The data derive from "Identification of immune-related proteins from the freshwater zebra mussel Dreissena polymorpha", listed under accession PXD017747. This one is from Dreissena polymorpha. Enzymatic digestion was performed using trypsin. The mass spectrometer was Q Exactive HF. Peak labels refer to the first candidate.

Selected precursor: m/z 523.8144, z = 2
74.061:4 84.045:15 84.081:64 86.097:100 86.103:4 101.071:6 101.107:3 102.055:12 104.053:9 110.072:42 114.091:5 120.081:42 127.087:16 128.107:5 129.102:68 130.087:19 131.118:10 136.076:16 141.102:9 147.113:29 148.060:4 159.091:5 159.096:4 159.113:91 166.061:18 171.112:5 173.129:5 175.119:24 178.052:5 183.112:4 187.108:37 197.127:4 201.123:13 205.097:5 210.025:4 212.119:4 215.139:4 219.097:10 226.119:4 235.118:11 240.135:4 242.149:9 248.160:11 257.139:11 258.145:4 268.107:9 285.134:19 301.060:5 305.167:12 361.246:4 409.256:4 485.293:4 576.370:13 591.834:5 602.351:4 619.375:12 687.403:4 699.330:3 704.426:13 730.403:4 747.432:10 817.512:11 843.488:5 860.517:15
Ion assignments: {"y1 +K": 147.11, "y2 +T": 248.16, "y3 +L": 361.25, "y5 +SK[Carbamyl]": 619.38, "y6 +Q": 747.43, "y7 +L": 860.52, "b2 +SV": 187.11, "y1-H2O": 129.10, "y1-NH3": 130.09, "y5-NH3": 602.35, "y6-NH3": 730.40, "y7-NH3": 843.49, "a2": 159.11, "imm T": 74.06, "imm Q-NH3": 84.05, "imm K-NH3": 84.08, "imm L/I": 86.10, "imm Q": 101.07, "imm K": 101.11}
Call: SVLQSK[Carbamyl]LTK
Confidence in the match: 0.85
PTMs: carbamylation on K6 | Formula: C45H83N13O15 | Theoretical neutral mass: 1045.6132 Da | Matched intensity: 54% | Cleavages seen: 6 of 8 | Precursor neutral mass: 1045.614 Da | Residues whose order the peaks leave open: S1-V2, S5-K6